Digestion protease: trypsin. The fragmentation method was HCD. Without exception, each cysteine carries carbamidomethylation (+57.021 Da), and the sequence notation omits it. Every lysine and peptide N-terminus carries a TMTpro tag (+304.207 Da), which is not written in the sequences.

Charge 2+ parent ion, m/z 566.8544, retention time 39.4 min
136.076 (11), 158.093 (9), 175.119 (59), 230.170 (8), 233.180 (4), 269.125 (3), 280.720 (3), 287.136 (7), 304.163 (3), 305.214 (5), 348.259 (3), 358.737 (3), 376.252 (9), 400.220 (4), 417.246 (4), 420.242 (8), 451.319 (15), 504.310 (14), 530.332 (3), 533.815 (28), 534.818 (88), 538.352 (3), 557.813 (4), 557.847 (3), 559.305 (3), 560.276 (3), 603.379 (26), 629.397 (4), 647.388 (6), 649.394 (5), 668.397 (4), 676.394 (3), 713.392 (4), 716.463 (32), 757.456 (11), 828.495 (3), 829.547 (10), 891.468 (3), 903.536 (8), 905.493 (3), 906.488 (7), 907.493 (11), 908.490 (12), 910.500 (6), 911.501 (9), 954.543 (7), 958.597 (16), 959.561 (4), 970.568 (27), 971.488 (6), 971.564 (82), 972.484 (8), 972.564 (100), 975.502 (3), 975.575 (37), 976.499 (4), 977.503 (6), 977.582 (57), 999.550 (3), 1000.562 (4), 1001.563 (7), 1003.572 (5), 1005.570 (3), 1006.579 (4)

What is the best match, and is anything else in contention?
- AQVLLER 99%

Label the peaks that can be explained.
ion	m/z
y1	175.12
y2	304.16
y3	417.25
y4	530.33
y5	629.40
y6	757.46
b1	376.25
b2	504.31
b3	603.38
b4	716.46
b5	829.55
b6	958.60
y1-NH3	158.09
y2-NH3	287.14
y3-NH3	400.22
a1	348.26
precursor-H2O 2+	557.85
whole tag	305.21

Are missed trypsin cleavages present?
None were missed.